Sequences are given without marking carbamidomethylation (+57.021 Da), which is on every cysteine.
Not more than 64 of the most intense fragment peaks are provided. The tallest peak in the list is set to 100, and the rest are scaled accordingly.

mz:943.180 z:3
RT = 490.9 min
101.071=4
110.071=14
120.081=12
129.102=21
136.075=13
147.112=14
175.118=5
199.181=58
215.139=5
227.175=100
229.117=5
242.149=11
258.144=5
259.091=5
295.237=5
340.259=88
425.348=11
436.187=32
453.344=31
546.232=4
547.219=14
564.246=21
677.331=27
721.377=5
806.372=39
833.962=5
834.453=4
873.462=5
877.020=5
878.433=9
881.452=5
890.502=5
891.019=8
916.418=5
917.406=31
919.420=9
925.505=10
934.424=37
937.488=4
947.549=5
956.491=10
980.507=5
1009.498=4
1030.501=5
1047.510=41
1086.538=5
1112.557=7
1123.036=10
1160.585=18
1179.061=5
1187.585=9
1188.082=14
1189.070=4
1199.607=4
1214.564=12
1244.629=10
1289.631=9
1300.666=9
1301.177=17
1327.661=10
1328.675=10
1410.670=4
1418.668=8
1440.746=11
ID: LLLLLQDKDKEVEELLQEIQCEK selected as M+1
Conf.: 85%
Alternative assignments: -
Mods: only the fixed ones | Backbone bonds with an ion: 14 of 22 | Measured neutral mass: 2826.518 Da (M+1 peak) | Order not shown by the fragments: L5-D7, K8-V12, C21-E22
Marked peaks: 147.112 y1, 436.187 y3, 564.246 y4, 677.331 y5, 806.372 y6, 934.424 y7, 1047.510 y8, 1160.585 y9, 1289.631 y10, 1418.668 y11, 1009.498 y16^2, 1187.585 y19^2, 1300.666 y21^2, 227.175 b2, 340.259 b3, 453.344 b4, 833.962 b14^2, 890.502 b15^2, 129.102 y1-H2O, 258.144 y2-H2O, 546.232 y4-H2O, 547.219 y4-NH3, 916.418 y7-H2O, 917.406 y7-NH3, 1030.501 y8-NH3, 1179.061 y19-NH3^2, 199.181 a2, 425.348 a4, 229.117 internal EV, 242.149 internal LQ, 259.091 internal EE, 101.071 Imm-Q, 1188.082 y19^2 isotope, 1301.177 y21^2 isotope

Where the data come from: The sample material stems from Homo sapiens. The sample: material: ejaculated spermatozoa. Digestion enzyme: trypsin. Precursor fragmentation: HCD.